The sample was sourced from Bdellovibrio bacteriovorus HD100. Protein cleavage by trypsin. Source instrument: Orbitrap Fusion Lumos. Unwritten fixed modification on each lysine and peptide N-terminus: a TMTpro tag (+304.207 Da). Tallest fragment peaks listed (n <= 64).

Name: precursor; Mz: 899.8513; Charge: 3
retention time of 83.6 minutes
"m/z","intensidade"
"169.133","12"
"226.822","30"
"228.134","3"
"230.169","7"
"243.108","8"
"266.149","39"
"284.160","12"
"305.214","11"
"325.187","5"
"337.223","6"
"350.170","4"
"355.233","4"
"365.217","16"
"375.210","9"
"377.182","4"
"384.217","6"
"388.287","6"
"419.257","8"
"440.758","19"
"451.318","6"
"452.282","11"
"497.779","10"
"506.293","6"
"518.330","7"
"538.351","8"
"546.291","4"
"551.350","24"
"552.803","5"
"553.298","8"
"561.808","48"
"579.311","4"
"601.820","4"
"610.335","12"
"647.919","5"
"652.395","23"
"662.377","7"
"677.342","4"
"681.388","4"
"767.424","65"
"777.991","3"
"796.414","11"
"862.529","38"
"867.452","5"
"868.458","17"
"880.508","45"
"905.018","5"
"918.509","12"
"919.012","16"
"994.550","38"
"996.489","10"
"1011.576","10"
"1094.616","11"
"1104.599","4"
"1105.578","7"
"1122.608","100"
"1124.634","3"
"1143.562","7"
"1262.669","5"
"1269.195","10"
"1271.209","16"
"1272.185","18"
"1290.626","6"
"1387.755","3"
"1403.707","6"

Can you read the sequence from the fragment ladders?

The neutral mass is 2696.532 Da for the 3+ precursor at m/z 899.8513.

The y-ion series, read from the C-terminus, with a start of 19.018 (water plus a proton):
y1 451.318: +432.300 = K(+304.21)
y2 538.351: +87.033 = S
y3 652.395: +114.044 = N
y5 862.529: +210.134 = a mass that would fit L/I + P
Gap between the last y ion and the whole peptide (MH+): 1835.01 = a stretch of undetermined residues

b series (read from the N-terminus; start 1.007, a proton):
b1 419.257: +418.250 = N with the terminal +304.21
b2 518.330: +99.073 = V
b3 681.388: +163.058 = Y
b4 796.414: +115.026 = D
b5 867.452: +71.038 = A
b6 996.489: +129.037 = E
b7 1143.562: +147.073 = F
b8 1290.626: +147.064 = F
b9 1403.707: +113.081 = L/I

The complement of y 862.529 lies 432.31 from b 1403.707: K(+304.21)

So far the sequence reads NVYDAEFFLK[210.134 Da]NSK, with masses in place of the unread parts. Any L could be I.

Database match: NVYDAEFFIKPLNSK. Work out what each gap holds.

PL accounts for the 210.134 gap (calc. 210.137).
Its calculated mass is 2696.536 Da, and the precursor gives 2696.532.

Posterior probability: 99%
Assignments: whole tag (305.214); b1+ (419.257); y1+ (451.318); b2+ (518.330); y2+ (538.351); y6++ (647.919); y3+ (652.395); b3+ (681.388); y8++ (777.991); b4+ (796.414); y5+ (862.529); b5+ (867.452); b10++ (918.509); b10++ 13C (919.012); b6+ (996.489); b7+ (1143.562); b8+ (1290.626); b9+ (1403.707)